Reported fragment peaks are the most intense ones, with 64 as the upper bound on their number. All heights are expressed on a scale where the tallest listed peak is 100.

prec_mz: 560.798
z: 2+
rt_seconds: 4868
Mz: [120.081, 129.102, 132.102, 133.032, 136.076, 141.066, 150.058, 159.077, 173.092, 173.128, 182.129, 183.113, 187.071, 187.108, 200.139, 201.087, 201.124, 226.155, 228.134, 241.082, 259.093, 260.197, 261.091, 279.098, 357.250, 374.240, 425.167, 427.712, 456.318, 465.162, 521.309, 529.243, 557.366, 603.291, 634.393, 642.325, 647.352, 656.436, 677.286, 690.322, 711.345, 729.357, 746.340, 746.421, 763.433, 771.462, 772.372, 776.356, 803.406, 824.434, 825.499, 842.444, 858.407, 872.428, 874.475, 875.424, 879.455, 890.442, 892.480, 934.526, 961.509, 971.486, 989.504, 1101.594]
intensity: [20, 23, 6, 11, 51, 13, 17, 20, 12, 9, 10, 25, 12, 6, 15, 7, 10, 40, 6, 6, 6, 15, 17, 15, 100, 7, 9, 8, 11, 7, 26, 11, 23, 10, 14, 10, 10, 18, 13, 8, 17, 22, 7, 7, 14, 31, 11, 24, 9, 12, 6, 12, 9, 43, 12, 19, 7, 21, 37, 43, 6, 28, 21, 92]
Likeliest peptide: GEYDVTVPKL (confidence 99%)
Modified residues: none
Molecular formula: C51H81N11O17
Backbone bonds with an ion: 8 of 9
Protein: Neuroblast differentiation-associated protein AHNAK (AHNAK, Q09666)
Location: 713-722
Precursor neutral mass: 1119.581 Da
Order taken from the database: G1-E2
Peak identities: 132.10 [y1]; 136.08 [imm(Y)]; 159.08 [a2]; 187.07 [b2]; 260.20 [y2]; 357.25 [y3]; 456.32 [y4]; 465.16 [b4]; 557.37 [y5]; 656.44 [y6]; 746.34 [b7-H2O]; 771.46 [y7]; 934.53 [y8]; 971.49 [b9-H2O]

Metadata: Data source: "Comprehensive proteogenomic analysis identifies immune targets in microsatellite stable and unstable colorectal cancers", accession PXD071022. Organism(s): Homo sapiens. Sample details: material: primary tumor tissue (colon); clinical group: colorectal adenocarcinoma; extract: HLA class I peptides (W6/32 immunoprecipitation). Which protease was used? None; the peptides were measured undigested. The spectra were recorded on Orbitrap Ascend.